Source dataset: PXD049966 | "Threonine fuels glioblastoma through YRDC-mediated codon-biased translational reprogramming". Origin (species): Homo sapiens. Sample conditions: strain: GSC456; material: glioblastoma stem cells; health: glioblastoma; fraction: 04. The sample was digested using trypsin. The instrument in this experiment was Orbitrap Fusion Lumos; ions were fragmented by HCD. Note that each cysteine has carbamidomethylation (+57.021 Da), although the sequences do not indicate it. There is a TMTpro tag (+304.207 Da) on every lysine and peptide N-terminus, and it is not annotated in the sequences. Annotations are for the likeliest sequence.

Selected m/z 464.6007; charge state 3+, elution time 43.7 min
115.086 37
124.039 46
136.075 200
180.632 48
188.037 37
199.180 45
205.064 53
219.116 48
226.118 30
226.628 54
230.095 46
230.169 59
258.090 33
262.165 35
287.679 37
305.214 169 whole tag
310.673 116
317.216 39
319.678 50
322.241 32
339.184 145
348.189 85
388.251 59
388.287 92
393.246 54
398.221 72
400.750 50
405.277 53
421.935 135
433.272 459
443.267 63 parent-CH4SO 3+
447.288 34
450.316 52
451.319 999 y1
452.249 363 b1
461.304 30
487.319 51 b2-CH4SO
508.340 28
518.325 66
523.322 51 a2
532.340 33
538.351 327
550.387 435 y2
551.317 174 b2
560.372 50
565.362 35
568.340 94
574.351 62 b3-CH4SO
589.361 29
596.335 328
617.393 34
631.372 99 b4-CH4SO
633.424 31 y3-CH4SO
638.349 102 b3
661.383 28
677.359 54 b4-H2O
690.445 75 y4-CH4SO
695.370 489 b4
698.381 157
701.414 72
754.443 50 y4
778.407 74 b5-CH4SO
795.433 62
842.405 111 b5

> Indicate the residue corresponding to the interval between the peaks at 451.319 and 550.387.
The match is valine (V): gap 99.068, residue mass 99.068.

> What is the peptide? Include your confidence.
M(+15.99)VSGM(+15.99)VK
P(correct): 99%
Alternatives: none found